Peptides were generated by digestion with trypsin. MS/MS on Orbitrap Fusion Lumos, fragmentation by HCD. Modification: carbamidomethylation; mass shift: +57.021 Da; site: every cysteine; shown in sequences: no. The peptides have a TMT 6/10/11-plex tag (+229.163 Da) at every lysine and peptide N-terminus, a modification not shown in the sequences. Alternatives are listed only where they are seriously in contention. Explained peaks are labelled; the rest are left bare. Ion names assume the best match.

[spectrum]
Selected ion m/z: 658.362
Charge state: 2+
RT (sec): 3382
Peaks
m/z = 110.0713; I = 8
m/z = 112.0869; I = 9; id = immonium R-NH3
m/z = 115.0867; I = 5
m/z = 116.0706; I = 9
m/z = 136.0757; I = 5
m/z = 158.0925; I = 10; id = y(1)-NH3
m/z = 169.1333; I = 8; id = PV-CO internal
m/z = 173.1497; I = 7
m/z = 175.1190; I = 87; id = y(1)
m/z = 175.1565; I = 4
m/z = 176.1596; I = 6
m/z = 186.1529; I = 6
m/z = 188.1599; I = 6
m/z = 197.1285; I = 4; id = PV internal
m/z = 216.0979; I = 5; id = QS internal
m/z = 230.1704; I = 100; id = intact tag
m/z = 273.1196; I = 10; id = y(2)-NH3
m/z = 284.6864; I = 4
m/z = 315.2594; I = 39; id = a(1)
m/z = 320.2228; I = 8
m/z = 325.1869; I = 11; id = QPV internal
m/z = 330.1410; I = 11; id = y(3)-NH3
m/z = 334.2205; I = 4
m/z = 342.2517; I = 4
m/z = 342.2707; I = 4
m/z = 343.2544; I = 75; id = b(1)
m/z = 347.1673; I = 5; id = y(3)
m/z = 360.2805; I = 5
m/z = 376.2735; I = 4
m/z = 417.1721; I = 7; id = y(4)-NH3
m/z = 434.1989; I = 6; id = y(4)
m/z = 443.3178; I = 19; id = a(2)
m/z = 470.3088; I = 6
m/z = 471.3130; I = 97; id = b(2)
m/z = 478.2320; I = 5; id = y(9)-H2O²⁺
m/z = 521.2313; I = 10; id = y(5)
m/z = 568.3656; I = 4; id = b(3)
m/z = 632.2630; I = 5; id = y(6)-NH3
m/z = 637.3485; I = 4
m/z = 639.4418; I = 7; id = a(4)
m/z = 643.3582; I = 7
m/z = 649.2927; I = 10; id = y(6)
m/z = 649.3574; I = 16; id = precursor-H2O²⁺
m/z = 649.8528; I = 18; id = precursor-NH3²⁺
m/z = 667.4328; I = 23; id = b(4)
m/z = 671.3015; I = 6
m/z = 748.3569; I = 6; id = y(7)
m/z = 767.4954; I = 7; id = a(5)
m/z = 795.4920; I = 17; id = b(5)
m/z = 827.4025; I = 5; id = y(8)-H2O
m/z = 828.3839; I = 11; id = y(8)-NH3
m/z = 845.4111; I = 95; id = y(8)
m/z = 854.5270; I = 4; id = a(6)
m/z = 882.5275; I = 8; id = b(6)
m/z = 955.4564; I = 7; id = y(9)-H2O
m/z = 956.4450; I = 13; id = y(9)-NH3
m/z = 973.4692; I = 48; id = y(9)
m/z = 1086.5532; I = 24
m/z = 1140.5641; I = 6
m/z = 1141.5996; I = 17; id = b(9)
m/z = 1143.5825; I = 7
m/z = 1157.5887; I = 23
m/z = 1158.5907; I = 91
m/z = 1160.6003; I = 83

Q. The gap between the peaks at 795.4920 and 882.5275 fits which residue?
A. Between the peaks lies a gap of 87.0355, matching serine (S), for which the residue mass is 87.0320.

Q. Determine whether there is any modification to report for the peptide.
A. Nope.

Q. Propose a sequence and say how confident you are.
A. LQPVQSSGDR - confident

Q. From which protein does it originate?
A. Coenzyme F420 hydrogenase (Synpcc7942_1359, Q31NI0), residues 306 to 315.

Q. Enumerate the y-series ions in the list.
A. y1, y3, y4, y5, y6, y7, y8 and y9.